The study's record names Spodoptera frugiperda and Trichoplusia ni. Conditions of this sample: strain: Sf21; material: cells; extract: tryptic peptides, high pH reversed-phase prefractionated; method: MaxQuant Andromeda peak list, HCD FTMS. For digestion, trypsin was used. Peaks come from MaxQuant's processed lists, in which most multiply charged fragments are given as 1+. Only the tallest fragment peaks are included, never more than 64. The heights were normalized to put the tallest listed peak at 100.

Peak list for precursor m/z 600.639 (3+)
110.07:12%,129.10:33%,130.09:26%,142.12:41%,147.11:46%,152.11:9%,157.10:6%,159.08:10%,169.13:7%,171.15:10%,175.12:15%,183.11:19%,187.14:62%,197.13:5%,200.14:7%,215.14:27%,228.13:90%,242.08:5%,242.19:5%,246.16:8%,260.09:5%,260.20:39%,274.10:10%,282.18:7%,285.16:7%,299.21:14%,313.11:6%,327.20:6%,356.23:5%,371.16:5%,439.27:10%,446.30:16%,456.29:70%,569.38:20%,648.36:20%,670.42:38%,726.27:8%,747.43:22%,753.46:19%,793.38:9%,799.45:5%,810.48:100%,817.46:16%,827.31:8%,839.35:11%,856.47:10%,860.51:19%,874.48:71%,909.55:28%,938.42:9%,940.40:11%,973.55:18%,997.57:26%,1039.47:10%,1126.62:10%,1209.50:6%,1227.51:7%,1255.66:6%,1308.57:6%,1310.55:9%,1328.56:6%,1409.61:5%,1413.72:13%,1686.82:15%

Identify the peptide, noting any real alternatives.
ITGDSAEEHLVSDSVIK
Conf.: confident

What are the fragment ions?
187.14 -> a2; 147.11 -> y1; 260.20 -> y2; 129.10 -> y1-H2O; 215.14 -> b2; 130.09 -> y1-NH3; 997.57 -> y9; 747.43 -> y7; 648.36 -> y6; 860.51 -> y8; 446.30 -> y4; 1686.82 -> y16; 1413.72 -> y13; 110.07 -> imm H; 940.40 -> b9; 274.10 -> internal-TGD; 1126.62 -> y10; 1255.66 -> y11; 197.13 -> b2-H2O; 260.09 -> internal-GDS; 242.19 -> y2-H2O; 242.08 -> internal-GDS-H2O

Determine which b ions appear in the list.
b2 and b9.

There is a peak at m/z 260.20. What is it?
The ion y2 accounts for m/z 260.20: the last 2 residues (IK), charge 1+.

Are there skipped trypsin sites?
There are none.